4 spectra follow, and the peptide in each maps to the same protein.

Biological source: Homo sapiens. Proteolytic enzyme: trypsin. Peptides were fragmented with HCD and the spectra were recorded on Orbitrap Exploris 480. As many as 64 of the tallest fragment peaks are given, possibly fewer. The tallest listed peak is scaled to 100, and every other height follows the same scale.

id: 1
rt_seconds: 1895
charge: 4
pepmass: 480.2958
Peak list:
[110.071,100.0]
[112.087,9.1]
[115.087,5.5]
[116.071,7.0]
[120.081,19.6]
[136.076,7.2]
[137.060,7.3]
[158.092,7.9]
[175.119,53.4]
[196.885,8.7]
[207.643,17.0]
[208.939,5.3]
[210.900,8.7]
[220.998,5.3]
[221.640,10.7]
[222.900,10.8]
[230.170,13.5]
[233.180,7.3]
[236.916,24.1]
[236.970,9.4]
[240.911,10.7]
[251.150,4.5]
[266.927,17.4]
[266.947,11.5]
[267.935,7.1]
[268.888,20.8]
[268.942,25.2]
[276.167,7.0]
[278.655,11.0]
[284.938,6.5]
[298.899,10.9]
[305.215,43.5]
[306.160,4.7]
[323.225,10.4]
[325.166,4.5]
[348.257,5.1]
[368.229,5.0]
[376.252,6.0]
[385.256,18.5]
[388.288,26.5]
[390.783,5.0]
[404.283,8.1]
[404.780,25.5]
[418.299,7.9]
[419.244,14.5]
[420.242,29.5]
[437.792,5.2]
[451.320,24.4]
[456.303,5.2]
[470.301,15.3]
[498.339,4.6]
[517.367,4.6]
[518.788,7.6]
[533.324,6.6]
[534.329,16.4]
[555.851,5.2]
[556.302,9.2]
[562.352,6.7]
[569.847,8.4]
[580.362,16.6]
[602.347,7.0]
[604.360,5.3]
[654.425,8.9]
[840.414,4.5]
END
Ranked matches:
1. [+304.2071]-AK[+304.2071]MQASIEK[+304.2071]	secure, 99%
Matched peaks: tag ion = 305.22, a1 = 348.26, b1 = 376.25, b2(2+) = 404.78, y1 = 451.32, b3(2+) = 470.30, b4(2+) = 534.33, y2-18 = 562.35, b5(2+) = 569.85, y2 = 580.36, b6-18(2+) = 604.36

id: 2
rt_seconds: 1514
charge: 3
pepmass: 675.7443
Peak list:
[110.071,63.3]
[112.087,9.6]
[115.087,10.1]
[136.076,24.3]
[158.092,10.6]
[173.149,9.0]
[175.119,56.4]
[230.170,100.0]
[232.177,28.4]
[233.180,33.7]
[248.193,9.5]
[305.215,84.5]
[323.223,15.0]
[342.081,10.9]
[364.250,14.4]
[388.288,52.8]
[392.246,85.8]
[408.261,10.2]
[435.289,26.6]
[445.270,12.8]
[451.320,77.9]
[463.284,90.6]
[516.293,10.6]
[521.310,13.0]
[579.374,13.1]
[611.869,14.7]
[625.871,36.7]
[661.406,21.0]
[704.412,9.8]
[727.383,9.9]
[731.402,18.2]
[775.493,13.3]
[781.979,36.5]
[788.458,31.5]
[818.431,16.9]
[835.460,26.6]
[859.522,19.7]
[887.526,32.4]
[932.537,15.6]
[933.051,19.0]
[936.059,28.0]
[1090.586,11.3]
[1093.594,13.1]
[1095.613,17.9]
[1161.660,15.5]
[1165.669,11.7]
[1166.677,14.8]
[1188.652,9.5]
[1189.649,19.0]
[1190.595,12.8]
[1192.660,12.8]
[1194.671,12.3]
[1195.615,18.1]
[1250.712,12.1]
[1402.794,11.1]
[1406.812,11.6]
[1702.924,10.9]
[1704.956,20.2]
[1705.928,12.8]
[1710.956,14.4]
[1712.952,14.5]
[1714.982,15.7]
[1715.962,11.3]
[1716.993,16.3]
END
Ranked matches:
1. [+304.2071]-SAPGGGSK[+304.2071]VPQK[+304.2071]	secure, 99%
Matched peaks: tag ion = 305.22, a1 = 364.25, b1 = 392.25, a2 = 435.29, b2-18 = 445.27, y1 = 451.32, b2 = 463.28, y2 = 579.37, b8(2+) = 625.87, b6 = 731.40, y4 = 775.49, y10(2+) = 781.98, PGGGSK[+304.2071] internal = 788.46, b7 = 818.43

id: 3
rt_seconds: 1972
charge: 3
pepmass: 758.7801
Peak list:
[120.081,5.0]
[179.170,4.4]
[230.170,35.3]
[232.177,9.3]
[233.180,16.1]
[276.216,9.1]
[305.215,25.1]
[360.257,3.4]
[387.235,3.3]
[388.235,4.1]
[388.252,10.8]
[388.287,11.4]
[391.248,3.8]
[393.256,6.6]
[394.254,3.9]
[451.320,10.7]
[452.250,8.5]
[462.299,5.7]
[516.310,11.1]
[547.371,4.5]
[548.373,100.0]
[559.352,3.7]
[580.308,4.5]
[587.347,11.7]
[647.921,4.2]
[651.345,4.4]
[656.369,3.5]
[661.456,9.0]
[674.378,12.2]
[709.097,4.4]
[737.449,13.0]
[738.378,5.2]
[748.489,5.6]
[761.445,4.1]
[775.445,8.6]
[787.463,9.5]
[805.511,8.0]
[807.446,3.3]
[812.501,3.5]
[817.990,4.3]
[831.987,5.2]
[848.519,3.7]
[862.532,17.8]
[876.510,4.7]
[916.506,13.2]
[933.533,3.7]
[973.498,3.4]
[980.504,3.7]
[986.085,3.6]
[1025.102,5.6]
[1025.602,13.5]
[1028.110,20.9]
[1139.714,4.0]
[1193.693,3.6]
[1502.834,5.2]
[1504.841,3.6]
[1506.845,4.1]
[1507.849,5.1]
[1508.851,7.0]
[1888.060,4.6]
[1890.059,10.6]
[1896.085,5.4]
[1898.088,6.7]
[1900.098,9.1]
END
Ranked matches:
1. [+304.2071]-M[+15.9949]QASIEK[+304.2071]GGSLPK[+304.2071]	secure, 99%
Matched peaks: tag ion = 305.22, y5-18(2+) = 394.25, y1 = 451.32, b1 = 452.25, b2-64 = 516.31, y2 = 548.37, b2 = 580.31, b3-64 = 587.35, y7(2+) = 647.92, b3 = 651.35, y3 = 661.46, b4-64 = 674.38, parent-64(3+) = 737.45, b4 = 738.38, y4 = 748.49, b5-64 = 787.46, y5 = 805.51, b10(2+) = 807.45, y10(2+) = 812.50, y6 = 862.53, b6-64 = 916.51, b6 = 980.50, b9-18 = 1508.85

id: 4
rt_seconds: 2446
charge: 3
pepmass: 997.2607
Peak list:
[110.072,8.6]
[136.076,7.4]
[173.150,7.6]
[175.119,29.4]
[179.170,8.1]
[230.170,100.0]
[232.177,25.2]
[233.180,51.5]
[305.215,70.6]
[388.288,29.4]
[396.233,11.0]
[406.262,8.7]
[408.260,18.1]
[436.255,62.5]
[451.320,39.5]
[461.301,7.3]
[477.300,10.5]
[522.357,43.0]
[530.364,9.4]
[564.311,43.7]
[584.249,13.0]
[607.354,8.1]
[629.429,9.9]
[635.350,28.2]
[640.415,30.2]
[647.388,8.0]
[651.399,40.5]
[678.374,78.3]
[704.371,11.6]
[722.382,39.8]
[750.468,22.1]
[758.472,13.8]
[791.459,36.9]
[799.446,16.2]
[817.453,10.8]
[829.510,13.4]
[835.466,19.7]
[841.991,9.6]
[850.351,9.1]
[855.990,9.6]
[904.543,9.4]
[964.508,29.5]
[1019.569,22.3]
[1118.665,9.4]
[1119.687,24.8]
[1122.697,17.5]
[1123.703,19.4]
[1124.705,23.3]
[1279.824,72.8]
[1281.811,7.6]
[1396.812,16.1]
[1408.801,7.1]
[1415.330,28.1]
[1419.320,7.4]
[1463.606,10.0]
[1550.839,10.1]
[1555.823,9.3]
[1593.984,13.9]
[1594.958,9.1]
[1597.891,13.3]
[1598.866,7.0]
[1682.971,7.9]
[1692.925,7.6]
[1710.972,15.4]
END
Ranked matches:
1. [+304.2071]-MQASIEK[+304.2071]GGSLPK[+304.2071]VEAK[+304.2071]	secure, 99%
Matched peaks: tag ion = 305.22, a1 = 408.26, b1 = 436.26, y1 = 451.32, y2 = 522.36, PK[+304.2071] internal = 530.36, b2 = 564.31, a3 = 607.35, PK[+304.2071]V internal = 629.43, b3 = 635.35, y6(2+) = 640.42, y3 = 651.40, b4-18 = 704.37, b4 = 722.38, y4 = 750.47, PK[+304.2071]VE internal = 758.47, b10(2+) = 799.45, b5-18 = 817.45, PK[+304.2071]VEA internal = 829.51, b5 = 835.47, b11(2+) = 855.99, b6 = 964.51, y6 = 1279.82, b7 = 1396.81, y10 = 1593.98, b10 = 1597.89, a11 = 1682.97, b11 = 1710.97

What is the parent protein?
Nucleophosmin (NPM1, P06748).

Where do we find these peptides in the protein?
SAPGGGSKVPQK (143-154), AKMQASIEK (249-257), MQASIEKGGSLPK (251-263), MQASIEKGGSLPKVEAK (251-267).

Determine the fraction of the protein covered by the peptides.
The sequence coverage is 31 of 294 residues, equal to 11%.